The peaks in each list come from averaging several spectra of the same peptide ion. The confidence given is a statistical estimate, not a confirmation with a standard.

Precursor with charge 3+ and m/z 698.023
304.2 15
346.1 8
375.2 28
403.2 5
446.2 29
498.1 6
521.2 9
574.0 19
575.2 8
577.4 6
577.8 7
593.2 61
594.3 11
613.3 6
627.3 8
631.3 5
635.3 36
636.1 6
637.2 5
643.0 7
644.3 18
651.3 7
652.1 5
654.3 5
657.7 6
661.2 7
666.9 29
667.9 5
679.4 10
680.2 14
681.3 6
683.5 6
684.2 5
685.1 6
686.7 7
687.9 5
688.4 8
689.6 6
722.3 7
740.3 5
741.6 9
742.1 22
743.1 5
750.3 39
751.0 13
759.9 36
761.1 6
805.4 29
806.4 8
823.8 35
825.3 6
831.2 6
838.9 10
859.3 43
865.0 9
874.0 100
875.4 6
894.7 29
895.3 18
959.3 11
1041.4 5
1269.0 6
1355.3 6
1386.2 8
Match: Q(-17.03)YAPMSVAQQSLVLFAAER
Reliability: 0.99
Modified residues: cyclisation to pyroglutamate on Q1
Explained intensity: 70%
Backbone bonds with an ion: 12 of 18
Source protein: ATP synthase subunit alpha (atpA, P0ABB0)
Protein positions: 435-453
Organism: Escherichia coli
Assigned peaks: 304.2: y2 +ER, 375.2: y3 +A, 446.2: y4 +A, 593.2: y5 +F, 805.4: y7 +VL, 403.2: y7++, 631.3: y11++, 666.9: y12++ +A, 759.9: y14++ +SV, 825.3: y15++ +M, 874.0: y16++ +P, 346.1: b3 +Q(-17.03)YA, 574.0: b5 +PM, 661.2: b6 +S, 831.2: b8 +VA, 959.3: b9 +Q, 750.3: b14++, 823.8: b15++ +F, 859.3: b16++ +A, 894.7: b17++ +A, 688.4: y6-H2O, 865.0: y16-H2O++, 635.3: b12-H2O++, 741.6: b14-H2O++, 644.3: b12++ or b6-NH3, 594.3: y5 M+1, 806.4: y7 M+1

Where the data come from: Organism of origin: Escherichia coli. The fragments were produced by CID. The fragment scans are low resolution (about ±0.5 m/z).